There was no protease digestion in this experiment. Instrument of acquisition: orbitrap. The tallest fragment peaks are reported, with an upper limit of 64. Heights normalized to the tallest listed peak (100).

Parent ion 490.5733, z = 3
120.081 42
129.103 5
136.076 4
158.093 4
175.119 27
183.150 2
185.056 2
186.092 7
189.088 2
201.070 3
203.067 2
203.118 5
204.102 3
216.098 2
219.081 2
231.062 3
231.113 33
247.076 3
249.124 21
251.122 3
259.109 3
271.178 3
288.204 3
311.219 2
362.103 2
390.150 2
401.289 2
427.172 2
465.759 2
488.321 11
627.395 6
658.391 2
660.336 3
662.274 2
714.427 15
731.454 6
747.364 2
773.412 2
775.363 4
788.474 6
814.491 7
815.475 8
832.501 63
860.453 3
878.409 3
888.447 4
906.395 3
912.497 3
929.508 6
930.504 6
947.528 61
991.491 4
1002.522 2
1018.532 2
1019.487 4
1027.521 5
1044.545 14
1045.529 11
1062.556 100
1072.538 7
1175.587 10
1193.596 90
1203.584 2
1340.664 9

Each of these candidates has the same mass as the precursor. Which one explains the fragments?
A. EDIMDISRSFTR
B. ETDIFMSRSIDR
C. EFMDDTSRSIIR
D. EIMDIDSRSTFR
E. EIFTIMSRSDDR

C, sequence EFMDDTSRSIIR.

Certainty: almost certain, 99%
Labelled peaks: 175.119 (y1 +R), 288.204 (y2 +I), 401.289 (y3 +I), 488.321 (y4 +S), 731.454 (y6 +SR), 832.501 (y7 +T), 947.528 (y8 +D), 1062.556 (y9 +D), 1193.596 (y10 +M), 1340.664 (y11 +F), 158.093 (y1-NH3), 271.178 (y2-NH3), 627.395 (y5-NH3), 714.427 (y6-NH3), 814.491 (y7-H2O), 815.475 (y7-NH3), 930.504 (y8-NH3), 465.759 (y8-NH3^2), 1044.545 (y9-H2O), 1045.529 (y9-NH3), 1175.587 (y10-H2O), 259.109 (b2-H2O), 390.150 (b3-H2O), 249.124 (a2), 189.088 (internal-TS), 203.067 (internal-DD-CO), 219.081 (internal-MD-CO), 231.062 (internal-DD), 247.076 (internal-MD), 362.103 (internal-MDD), 120.081 (imm. F)